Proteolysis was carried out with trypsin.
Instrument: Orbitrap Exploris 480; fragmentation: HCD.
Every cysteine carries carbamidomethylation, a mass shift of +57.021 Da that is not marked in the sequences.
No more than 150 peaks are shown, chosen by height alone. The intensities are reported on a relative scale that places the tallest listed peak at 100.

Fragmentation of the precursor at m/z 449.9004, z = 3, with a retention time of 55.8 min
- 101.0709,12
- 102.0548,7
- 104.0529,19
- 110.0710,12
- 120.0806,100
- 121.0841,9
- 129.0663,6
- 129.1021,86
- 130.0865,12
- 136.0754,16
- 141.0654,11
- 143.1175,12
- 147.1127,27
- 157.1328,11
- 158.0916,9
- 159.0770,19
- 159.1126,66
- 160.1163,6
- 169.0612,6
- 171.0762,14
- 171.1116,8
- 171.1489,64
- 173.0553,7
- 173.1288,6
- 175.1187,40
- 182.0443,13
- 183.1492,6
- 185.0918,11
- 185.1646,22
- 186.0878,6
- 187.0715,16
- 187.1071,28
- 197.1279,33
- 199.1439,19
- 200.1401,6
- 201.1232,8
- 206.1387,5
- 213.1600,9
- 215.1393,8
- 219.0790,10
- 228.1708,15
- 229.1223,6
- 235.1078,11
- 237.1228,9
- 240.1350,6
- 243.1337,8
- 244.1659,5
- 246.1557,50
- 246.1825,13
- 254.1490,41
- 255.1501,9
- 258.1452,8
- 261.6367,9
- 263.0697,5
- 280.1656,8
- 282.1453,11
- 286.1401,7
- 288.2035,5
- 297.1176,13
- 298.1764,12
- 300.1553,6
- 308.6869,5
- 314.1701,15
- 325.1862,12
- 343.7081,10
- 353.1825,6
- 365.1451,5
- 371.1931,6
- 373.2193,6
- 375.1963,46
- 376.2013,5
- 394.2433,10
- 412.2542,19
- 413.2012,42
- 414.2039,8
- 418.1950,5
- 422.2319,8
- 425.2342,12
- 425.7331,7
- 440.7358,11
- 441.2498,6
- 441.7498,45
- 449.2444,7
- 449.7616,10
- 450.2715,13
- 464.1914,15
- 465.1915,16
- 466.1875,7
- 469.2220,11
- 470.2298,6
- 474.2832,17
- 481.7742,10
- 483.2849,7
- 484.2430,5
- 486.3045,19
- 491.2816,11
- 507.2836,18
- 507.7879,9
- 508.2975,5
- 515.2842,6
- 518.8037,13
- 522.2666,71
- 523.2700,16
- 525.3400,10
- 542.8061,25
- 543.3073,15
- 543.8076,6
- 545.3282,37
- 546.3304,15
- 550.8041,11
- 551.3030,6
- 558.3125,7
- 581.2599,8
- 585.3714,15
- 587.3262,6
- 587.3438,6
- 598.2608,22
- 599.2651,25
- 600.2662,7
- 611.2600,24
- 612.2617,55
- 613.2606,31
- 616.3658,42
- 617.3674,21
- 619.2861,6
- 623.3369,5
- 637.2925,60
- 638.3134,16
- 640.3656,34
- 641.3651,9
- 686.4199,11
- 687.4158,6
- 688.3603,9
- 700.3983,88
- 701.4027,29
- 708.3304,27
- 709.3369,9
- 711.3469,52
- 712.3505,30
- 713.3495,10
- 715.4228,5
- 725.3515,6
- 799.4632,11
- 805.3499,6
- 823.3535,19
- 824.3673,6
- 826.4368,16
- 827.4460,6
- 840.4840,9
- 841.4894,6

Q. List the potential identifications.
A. KVPSLDADFEAR (99%)

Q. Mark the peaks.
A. 102.0548 [imm(E)]; 120.0806 [imm(F)]; 121.0841 [imm(F) M+1]; 158.0916 [y1-NH3]; 175.1187 [y1]; 228.1708 [b2]; 246.1557 [y2]; 261.6367 [y4(2+)]; 280.1656 [internal PSL-H2O]; 298.1764 [internal PSL]; 300.1553 [internal LDA]; 375.1963 [y3]; 376.2013 [y3 M+1]; 394.2433 [b4-H2O]; 412.2542 [b4]; 413.2012 [internal PSLD]; 414.2039 [internal PSLD M+1]; 484.2430 [internal PSLDA]; 522.2666 [y4]; 523.2700 [y4 M+1]; 525.3400 [b5]; 599.2651 [internal PSLDAD]; 600.2662 [internal PSLDAD M+1]; 619.2861 [y5-H2O]; 623.3369 [b6-NH3]; 637.2925 [y5]; 640.3656 [b6]; 641.3651 [b6 M+1]; 708.3304 [y6]; 709.3369 [y6 M+1]; 805.3499 [y7-H2O]; 823.3535 [y7]; 826.4368 [b8]; 827.4460 [b8 M+1]
Probably co-isolated: VVDVLTPR (2+, m/z 449.77): 199.1439 [b2]; 314.1701 [b3]; 373.2193 [y3]; 486.3045 [y4]; 585.3714 [y5]; 700.3983 [y6]; 799.4632 [y7]